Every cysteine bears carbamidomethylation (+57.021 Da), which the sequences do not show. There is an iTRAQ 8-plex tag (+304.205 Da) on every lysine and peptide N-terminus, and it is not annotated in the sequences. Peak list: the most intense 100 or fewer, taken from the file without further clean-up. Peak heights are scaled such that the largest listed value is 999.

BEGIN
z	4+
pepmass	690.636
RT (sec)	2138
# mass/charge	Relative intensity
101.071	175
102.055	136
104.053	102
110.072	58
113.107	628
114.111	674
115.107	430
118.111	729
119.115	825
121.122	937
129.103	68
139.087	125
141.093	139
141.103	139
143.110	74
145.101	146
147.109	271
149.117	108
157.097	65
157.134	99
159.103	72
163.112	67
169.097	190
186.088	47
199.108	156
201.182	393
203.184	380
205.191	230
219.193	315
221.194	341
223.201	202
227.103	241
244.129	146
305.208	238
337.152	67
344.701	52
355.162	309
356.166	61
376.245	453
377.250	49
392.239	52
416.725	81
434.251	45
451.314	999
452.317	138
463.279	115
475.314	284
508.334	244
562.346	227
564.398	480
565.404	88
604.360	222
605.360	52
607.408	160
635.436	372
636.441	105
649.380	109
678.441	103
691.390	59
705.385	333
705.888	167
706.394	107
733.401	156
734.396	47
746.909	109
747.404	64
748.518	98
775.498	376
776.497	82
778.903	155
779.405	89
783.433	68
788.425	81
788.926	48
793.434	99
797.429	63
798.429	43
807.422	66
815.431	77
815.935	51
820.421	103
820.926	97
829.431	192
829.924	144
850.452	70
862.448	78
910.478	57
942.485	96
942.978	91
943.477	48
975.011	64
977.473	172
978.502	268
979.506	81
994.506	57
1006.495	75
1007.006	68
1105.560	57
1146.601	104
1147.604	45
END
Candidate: AVEEEDKM(ox)TPEQLAIK - 99%
Theoretical neutral mass: 2758.5191 Da
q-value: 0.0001
Protein match: 26S proteasome non-ATPase regulatory subunit 14 (PSMD14, A0A452G6T9)
Protein positions: 258-273
Order not fixed by the main ion series: P10-E11
What each peak is:
y1 451.314
tag reporter 121.122
tag reporter 119.115
tag reporter 118.111
tag reporter 114.111
tag reporter 113.107
y2 564.398
b1 376.245
tag reporter 115.107
y3 635.436
b7²⁺ 705.385
int PEQ 355.162
b2 475.314
tag ion 305.208
b3 604.360
b9²⁺ 829.431
Q immonium 101.071
b6 977.473
b7²⁺ 13C 705.888
b4 733.401
b8²⁺ 778.903
y1 13C 452.317
E immonium 102.055
b7²⁺ 13C2 706.394
y3 13C 636.441
b15-NH3²⁺ 1146.601
b9-H2O²⁺ 820.421
M immonium 104.053
y4 748.518
b9-H2O²⁺ 13C 820.926
b11²⁺ 942.485
b8²⁺ 13C 779.405
y2 13C 565.404
b5 862.448
b12²⁺ 1006.495
int PEQ 13C 356.166
b3 13C 605.360
b1 13C 377.250

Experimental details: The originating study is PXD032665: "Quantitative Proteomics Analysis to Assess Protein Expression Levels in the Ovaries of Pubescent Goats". Source organism: Capra hircus. The sample: strain: Anhui white goat; material: ovary; itraq mix: prepubertal and pubertal ovaries. The digesting enzyme was trypsin. The data come from Q Exactive HF.